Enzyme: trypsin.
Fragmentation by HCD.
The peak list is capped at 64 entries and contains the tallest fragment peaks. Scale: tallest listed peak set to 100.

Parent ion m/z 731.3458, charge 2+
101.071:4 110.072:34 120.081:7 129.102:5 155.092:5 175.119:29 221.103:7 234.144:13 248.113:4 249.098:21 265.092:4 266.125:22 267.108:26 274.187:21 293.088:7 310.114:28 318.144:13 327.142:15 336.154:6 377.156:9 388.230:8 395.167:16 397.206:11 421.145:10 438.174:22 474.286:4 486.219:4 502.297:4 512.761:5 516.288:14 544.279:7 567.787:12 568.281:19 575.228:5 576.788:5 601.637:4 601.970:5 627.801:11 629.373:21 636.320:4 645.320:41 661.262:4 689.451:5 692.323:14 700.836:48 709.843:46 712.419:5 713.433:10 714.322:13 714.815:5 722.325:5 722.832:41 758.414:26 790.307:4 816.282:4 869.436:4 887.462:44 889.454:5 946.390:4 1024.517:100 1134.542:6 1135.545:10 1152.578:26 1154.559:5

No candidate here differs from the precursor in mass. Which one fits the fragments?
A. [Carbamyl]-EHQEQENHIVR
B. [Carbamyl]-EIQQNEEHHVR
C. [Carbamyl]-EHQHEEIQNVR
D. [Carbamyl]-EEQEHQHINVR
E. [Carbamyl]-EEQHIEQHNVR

The answer is [Carbamyl]-EHQHEEIQNVR, option C.

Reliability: confident
Labelled peaks: 101.071 is imm(Q); 110.072 is imm(H); 175.119 is y(1); 249.098 is internal HE-H2O; 266.125 is internal HQ; 267.108 is internal HE; 274.187 is y(2); 310.114 is b(2); 377.156 is internal QHE-H2O; 388.230 is y(3); 395.167 is internal QHE; 421.145 is b(3)-NH3; 438.174 is b(3); 512.761 is y(8)++; 516.288 is y(4); 567.787 is y(9)-H2O++; 568.281 is y(9)-NH3++; 575.228 is b(4); 576.788 is y(9)++; 629.373 is y(5); 636.320 is y(10)-H2O++; 645.320 is y(10)++; 722.832 is precursor-NH3++; 758.414 is y(6); 816.282 is b(6)-NH3; 887.462 is y(7); 1024.517 is y(8); 1135.545 is y(9)-NH3; 1152.578 is y(9)